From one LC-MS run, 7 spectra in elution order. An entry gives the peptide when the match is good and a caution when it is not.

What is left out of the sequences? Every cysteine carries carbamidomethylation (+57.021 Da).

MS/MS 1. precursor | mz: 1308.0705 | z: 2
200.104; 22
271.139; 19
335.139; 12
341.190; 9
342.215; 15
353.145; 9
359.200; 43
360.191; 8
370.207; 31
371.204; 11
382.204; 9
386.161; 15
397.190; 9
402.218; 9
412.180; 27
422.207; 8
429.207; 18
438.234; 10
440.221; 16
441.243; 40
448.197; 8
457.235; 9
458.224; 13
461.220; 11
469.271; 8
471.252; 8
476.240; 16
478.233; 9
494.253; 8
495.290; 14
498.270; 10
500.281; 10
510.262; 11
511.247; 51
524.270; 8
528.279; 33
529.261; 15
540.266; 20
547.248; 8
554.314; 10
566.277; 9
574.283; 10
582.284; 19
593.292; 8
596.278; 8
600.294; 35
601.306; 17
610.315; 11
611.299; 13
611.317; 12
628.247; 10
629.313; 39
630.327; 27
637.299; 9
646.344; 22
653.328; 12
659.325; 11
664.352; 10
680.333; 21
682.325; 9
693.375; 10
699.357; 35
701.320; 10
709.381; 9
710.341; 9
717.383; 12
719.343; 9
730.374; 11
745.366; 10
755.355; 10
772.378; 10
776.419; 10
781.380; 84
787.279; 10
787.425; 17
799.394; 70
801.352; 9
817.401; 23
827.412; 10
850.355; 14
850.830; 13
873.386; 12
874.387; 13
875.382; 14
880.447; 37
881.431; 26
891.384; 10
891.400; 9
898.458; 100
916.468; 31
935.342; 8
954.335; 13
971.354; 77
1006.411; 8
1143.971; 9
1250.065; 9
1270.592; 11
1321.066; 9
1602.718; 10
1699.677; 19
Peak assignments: 359.20 [y_3], 787.28 [y_6], 971.35 [y_8], 1699.68 [y_15], 850.36 [y_15^2], 200.10 [b_2], 271.14 [b_3], 370.21 [b_4], 441.24 [b_5], 528.28 [b_6], 629.31 [b_7], 817.40 [b_9], 916.47 [b_10], 341.19 [y_3-H2O], 873.39 [y_8-H3PO4], 954.34 [y_8-NH3], 801.35 [y_15-H3PO4^2], 510.26 [b_6-H2O], 511.25 [b_6-NH3], 611.32 [b_7-H2O], 799.39 [b_9-H2O], 898.46 [b_10-H2O], 342.22 [a_4], 500.28 [a_6], 874.39 [y_8-H3PO4 M+1]
Interpretation: AQAVASTSTVPSPSQTMPSCTS[+79.9663]PSR
Certainty: good, 85%
Backbone bonds with an ion: 11 of 24; From protein: AN1-type zinc finger protein 2B (ZFAND2B, Q8WV99); Measured neutral mass: 2614.126 Da

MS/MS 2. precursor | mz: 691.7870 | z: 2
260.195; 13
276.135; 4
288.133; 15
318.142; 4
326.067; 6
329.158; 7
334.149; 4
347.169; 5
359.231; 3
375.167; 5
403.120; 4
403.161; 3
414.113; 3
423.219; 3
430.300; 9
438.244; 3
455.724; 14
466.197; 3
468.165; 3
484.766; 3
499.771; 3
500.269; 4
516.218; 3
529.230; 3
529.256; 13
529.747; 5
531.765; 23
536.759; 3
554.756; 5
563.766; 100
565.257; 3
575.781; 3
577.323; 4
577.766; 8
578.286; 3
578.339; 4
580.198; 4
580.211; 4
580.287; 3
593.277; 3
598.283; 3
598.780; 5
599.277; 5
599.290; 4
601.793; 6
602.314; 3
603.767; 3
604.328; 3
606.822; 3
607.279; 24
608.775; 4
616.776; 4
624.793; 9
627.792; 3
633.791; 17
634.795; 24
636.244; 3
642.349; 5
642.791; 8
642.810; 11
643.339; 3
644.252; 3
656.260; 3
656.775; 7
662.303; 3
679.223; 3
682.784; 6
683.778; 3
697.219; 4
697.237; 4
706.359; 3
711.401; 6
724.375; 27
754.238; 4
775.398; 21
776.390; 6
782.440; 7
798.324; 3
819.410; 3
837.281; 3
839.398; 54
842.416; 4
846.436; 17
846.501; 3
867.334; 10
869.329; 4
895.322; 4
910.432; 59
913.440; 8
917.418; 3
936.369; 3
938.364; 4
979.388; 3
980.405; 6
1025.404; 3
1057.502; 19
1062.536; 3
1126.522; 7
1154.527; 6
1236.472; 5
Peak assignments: 260.20 [y_2], 430.30 [y_4], 724.38 [y_6], 839.40 [y_7], 910.43 [y_8], 455.72 [y_8^2], 1057.50 [y_9], 529.26 [y_9^2], 656.26 [y_11^2], 1236.47 [b_11], 775.40 [y_7-CH4SO], 846.44 [y_8-CH4SO], 1126.52 [y_10-H3PO4], 563.77 [y_10-H3PO4^2], 607.28 [y_11-H3PO4^2], 375.17 [b_4-H3PO4], 1025.40 [b_10-H3PO4], 642.81 [parent-H3PO4^2], 682.78 [parent-H2O^2]
Interpretation: ASS[+79.9663]FADM[+15.9949]M[+15.9949]GILK
Certainty: good, 90%
Runners-up: AS[+79.9663]SFADM[+15.9949]M[+15.9949]GILK, speculative, 10%
Backbone bonds with an ion: 8 of 11; From protein: Mitochondrial fission regulator 1-like (MTFR1L, Q9H019); Measured neutral mass: 1381.559 Da

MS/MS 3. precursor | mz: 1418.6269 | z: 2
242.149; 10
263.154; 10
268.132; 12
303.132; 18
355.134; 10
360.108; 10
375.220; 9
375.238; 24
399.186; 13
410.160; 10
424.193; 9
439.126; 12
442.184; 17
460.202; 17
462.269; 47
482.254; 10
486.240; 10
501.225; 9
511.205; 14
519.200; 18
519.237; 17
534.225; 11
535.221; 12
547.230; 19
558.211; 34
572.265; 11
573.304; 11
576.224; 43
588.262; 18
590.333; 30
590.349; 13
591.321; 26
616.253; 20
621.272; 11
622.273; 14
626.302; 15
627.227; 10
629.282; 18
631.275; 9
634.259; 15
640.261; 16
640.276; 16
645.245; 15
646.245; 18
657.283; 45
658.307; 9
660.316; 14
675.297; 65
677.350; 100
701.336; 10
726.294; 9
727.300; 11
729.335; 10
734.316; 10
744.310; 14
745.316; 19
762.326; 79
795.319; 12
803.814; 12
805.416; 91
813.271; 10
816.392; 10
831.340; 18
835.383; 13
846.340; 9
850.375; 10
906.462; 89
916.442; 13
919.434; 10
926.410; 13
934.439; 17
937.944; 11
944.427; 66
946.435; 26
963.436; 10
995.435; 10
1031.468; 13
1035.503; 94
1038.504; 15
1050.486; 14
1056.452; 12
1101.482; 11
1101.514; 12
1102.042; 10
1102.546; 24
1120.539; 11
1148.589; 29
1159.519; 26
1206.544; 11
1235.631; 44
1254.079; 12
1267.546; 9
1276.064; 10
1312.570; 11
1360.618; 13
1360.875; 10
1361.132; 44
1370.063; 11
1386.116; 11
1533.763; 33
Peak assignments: 375.24 [y_3], 462.27 [y_4], 590.33 [y_5], 677.35 [y_6], 805.42 [y_7], 906.46 [y_8], 1035.50 [y_9], 1148.59 [y_10], 1235.63 [y_11], 1533.76 [y_14], 1159.52 [y_22^2], 1267.55 [y_24^2], 303.13 [b_3], 519.20 [b_5], 576.22 [b_6], 675.30 [b_7], 762.33 [b_8], 573.30 [y_5-NH3], 558.21 [b_6-H2O], 657.28 [b_7-H2O], 744.31 [b_8-H2O], 831.34 [b_9-H3PO4], 944.43 [b_10-H3PO4], 1031.47 [b_11-H3PO4]
Interpretation: SQSSEGVSS[+79.9663]LSSSPSNSLETQSQSLSR
Certainty: tentative, 40%
Runners-up: SQSSEGVSSLSSS[+79.9663]PSNSLETQSQSLSR, speculative, 25%; SQSSEGVSSLS[+79.9663]SSPSNSLETQSQSLSR, speculative, 20%; SQSSEGVSSLSS[+79.9663]SPSNSLETQSQSLSR, speculative, 10%
From protein: Ubiquitin conjugation factor E4 B (UBE4B, O95155); Measured neutral mass: 2835.239 Da

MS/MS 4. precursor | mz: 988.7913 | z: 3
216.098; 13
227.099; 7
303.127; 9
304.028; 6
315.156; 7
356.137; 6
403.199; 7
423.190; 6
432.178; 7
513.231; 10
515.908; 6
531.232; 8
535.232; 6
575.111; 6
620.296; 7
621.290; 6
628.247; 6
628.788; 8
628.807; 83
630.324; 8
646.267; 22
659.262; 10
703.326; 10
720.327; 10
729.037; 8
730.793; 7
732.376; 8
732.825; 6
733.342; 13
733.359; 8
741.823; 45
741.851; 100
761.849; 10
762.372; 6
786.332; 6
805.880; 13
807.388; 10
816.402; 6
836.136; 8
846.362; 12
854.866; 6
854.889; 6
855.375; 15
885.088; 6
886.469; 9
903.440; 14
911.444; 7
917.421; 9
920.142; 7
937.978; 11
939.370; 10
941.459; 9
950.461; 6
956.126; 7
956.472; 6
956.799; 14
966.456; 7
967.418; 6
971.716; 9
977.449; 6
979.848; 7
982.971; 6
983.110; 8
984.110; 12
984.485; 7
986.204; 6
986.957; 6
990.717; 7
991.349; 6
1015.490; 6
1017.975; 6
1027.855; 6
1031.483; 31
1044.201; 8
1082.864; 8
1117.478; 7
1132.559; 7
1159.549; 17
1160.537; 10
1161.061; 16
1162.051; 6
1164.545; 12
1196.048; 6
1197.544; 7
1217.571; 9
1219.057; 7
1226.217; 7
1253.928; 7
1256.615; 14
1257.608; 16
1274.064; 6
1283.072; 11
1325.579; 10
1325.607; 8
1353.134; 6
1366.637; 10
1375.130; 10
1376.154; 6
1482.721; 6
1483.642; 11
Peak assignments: 703.33 [y_7], 816.40 [y_8], 903.44 [y_9], 1031.48 [y_10], 1159.55 [y_11], 1256.62 [y_12], 628.81 [y_12^2], 1482.72 [y_14], 741.85 [y_14^2], 1217.57 [y_22^2], 1325.61 [y_24^2], 1375.13 [y_25^2], 216.10 [b_2], 531.23 [b_5], 646.27 [b_6], 917.42 [b_9], 741.82 [b_13^2], 854.87 [b_15^2], 967.42 [b_17^2], 1196.05 [b_21^2], 1325.58 [b_24^2], 620.30 [y_12-NH3^2], 733.34 [y_14-NH3^2], 1366.64 [y_25-NH3^2], 513.23 [b_5-H2O], 628.25 [b_6-H2O], 786.33 [b_8-H2O], 732.83 [b_13-H2O^2], 805.88 [b_15-H3PO4^2], 846.36 [b_15-NH3^2], 956.13 [parent-H3PO4^3], 983.11 [parent-NH3^3], 1257.61 [y_12 M+1]
Interpretation: SQVSEDGTLRS[+79.9663]LEPEPQQSLEDGSPAK
Certainty: tentative, 45%
Runners-up: SQVSEDGT[+79.9663]LRSLEPEPQQSLEDGSPAK, tentative, 40%; SQVS[+79.9663]EDGTLRSLEPEPQQSLEDGSPAK, speculative, 10%
From protein: Protein HID1 (HID1, Q8IV36); Measured neutral mass: 2963.352 Da

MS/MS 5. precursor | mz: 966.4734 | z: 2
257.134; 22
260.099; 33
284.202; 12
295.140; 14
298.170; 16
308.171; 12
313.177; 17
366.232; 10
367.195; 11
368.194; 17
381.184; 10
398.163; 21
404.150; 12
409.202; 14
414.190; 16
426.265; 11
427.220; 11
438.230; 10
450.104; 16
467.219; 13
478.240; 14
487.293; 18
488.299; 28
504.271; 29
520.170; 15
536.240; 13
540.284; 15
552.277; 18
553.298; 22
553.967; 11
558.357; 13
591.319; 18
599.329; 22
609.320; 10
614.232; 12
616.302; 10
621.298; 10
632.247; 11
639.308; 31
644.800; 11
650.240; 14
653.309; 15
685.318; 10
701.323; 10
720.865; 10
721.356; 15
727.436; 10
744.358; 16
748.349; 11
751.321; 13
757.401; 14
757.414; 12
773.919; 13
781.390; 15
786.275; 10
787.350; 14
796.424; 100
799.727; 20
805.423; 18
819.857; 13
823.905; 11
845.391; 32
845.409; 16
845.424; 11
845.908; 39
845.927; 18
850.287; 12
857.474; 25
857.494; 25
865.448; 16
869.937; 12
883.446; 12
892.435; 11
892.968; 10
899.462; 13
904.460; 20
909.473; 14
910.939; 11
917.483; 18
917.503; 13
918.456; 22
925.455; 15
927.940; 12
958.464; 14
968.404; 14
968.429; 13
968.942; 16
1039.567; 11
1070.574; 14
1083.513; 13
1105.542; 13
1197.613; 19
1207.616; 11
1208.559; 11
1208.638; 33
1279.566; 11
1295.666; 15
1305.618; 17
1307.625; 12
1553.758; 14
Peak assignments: 487.29 [y_4], 925.46 [y_8], 1208.56 [y_11], 1305.62 [y_12], 653.31 [y_12^2], 845.41 [y_16^2], 427.22 [b_4], 1039.57 [y_10-H3PO4], 1207.62 [y_12-H3PO4], 644.80 [y_12-NH3^2], 744.36 [y_14-H2O^2], 796.42 [y_16-H3PO4^2], 892.97 [y_17-H2O^2], 409.20 [b_4-H2O], 609.32 [b_6-H2O], 917.48 [parent-H3PO4^2]
Interpretation: ELPSLSPAPDTGLS[+79.9663]PSKR
Certainty: good, 85%
Runners-up: ELPSLSPAPDT[+79.9663]GLSPSKR, speculative, 5%
Backbone bonds with an ion: 6 of 17; From protein: Phosphatidylinositol 4-kinase beta (PI4KB, Q9UBF8); Measured neutral mass: 1930.932 Da

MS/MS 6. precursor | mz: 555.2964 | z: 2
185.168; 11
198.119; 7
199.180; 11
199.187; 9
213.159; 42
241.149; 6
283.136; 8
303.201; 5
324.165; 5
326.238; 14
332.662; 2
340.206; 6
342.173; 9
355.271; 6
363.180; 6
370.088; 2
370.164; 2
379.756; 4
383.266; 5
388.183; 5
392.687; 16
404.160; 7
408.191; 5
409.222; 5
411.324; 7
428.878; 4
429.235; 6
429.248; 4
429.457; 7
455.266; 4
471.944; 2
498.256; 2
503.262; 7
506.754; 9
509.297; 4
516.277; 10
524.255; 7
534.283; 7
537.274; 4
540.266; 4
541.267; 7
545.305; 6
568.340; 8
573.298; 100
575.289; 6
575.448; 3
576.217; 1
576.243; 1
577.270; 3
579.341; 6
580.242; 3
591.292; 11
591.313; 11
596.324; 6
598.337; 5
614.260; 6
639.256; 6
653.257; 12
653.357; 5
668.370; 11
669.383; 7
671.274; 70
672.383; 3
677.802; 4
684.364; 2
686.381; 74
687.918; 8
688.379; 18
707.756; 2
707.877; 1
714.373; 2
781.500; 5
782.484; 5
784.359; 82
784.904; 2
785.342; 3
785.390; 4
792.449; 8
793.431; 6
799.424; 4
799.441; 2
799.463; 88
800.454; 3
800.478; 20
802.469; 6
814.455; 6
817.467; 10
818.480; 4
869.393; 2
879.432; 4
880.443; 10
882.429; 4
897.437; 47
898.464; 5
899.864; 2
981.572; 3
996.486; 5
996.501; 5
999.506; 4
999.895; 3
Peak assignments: 303.20 [y_3], 614.26 [y_6], 671.27 [y_7], 784.36 [y_8], 392.69 [y_8^2], 897.44 [y_9], 996.50 [y_10], 213.16 [b_2], 326.24 [b_3], 429.25 [y_5-H3PO4], 516.28 [y_6-H3PO4], 573.30 [y_7-H3PO4], 653.26 [y_7-H2O], 686.38 [y_8-H3PO4], 799.46 [y_9-H3PO4], 879.43 [y_9-H2O], 185.17 [a_2], 383.27 [internal VLLG]
Interpretation: LVLLGSGS[+79.9663]VGK
Certainty: fair, 75%
Runners-up: LVLLGS[+79.9663]GSVGK, speculative, 20%
From protein: Ras-related protein Rab-17 (RAB17, Q9H0T7); Measured neutral mass: 1108.578 Da

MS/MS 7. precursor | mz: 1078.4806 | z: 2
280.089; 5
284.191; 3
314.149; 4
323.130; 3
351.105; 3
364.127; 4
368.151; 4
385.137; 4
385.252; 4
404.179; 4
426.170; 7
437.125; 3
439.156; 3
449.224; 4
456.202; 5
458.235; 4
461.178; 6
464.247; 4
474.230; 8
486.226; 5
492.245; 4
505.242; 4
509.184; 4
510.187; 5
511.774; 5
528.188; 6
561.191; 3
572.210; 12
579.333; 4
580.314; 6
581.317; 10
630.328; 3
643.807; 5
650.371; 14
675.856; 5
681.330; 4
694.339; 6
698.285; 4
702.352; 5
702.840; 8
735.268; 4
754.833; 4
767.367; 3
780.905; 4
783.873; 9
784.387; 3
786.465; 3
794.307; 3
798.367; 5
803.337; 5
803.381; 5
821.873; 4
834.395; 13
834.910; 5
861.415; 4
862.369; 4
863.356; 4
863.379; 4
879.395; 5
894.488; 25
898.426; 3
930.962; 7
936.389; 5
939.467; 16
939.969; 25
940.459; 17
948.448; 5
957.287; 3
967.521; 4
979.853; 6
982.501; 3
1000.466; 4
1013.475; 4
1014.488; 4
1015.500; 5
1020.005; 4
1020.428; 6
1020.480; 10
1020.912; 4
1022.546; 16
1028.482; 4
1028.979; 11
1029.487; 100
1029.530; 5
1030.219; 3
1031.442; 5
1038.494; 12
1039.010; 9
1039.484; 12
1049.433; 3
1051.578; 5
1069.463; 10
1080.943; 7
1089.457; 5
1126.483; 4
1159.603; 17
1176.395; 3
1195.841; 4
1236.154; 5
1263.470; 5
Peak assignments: 385.25 [y_3], 579.33 [y_5], 650.37 [y_6], 894.49 [y_8], 1022.55 [y_10], 511.77 [y_10^2], 1159.60 [y_11], 580.31 [y_11^2], 702.35 [y_13^2], 783.87 [y_14^2], 834.40 [y_15^2], 939.47 [y_17^2], 930.96 [y_17-NH3^2], 492.25 [b_5-H3PO4], 572.21 [b_5-H2O], 735.27 [b_6-H2O], 1029.49 [parent-H3PO4^2], 1069.46 [parent-H2O^2], 439.16 [internal EDHG], 509.18 [internal TYED], 939.97 [y_17^2 M+1]
Interpretation: [-17.0265]-QS[+79.9663]PLTYEDHGAPFAGHLPR
Certainty: firm, 99%
Backbone bonds with an ion: 10 of 18; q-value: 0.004; From protein: Nuclear receptor corepressor 2 (NCOR2, Q9Y618); Measured neutral mass: 2154.947 Da

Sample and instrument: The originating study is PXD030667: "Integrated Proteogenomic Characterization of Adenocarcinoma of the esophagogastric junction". Derived from Homo sapiens. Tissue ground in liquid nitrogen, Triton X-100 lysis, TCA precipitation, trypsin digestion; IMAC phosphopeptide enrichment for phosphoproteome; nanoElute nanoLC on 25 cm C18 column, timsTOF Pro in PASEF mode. Enzyme used for proteolysis: trypsin.